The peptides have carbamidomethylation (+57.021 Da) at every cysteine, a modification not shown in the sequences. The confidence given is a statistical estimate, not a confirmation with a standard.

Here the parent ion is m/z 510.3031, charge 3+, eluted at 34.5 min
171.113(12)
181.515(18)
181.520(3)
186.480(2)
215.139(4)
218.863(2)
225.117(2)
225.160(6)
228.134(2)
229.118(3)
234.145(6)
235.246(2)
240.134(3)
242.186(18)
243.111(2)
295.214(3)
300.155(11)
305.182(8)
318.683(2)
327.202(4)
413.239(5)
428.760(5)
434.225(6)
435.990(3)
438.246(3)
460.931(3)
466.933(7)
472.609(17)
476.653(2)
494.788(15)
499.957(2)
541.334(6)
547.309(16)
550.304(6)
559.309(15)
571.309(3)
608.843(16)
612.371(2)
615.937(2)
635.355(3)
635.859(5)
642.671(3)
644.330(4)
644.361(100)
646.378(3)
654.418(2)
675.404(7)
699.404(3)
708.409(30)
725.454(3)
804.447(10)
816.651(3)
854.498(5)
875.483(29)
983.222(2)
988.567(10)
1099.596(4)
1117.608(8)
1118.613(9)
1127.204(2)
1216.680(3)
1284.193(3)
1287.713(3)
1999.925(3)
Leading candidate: LKAVEIAEKLEASK
Reliability: 99%
Calculated mass: 1527.8872 Da | Error: +0.2 ppm | Share of listed intensity explained: 79% | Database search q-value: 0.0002 | Precursor neutral mass: 1527.887 Da | Stretches of unproven order: S13-K14
Peak annotations:
m/z 171.11: int(AV)
m/z 225.16: b2-NH3
m/z 229.12: int(VE)
m/z 234.15: y2
m/z 242.19: b2
m/z 295.21: b3-H2O
m/z 300.16: int(AVE)
m/z 305.18: y3
m/z 413.24: int(AVEI)
m/z 434.23: y4
m/z 438.25: y8++
m/z 472.61: y13+++
m/z 494.79: y9++
m/z 541.33: b5
m/z 547.31: y5
m/z 550.30: y10-H2O++
m/z 559.31: y10++
m/z 608.84: y11++
m/z 635.36: y12-H2O++
m/z 644.36: y12++
m/z 654.42: b6
m/z 675.40: y6
m/z 699.40: y13-H2O++
m/z 708.41: y13++
m/z 725.45: b7
m/z 804.45: y7
m/z 854.50: b8
m/z 875.48: y8
m/z 988.57: y9
m/z 1099.60: y10-H2O
m/z 1117.61: y10
m/z 1118.61: y10 isotope
m/z 1216.68: y11
m/z 1287.71: y12

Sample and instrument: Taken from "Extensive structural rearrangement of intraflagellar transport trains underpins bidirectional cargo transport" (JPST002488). This one is from Chlamydomonas reinhardtii. Recorded for this sample: strain: CC-4422 (dhc1b-3, mt+); genotype: dhc1b-3 temperature-sensitive dynein-2 heavy chain mutant; material: cilia; treatment: 34 °C for 10 hours, in situ DSSO cross-linking; medium: Tris-acetate-phosphate (TAP); extract: DSSO cross-linked peptides, size exclusion chromatography fraction; fraction: SEC C4. Proteolysis: trypsin. For these measurements the instrument was Orbitrap Eclipse.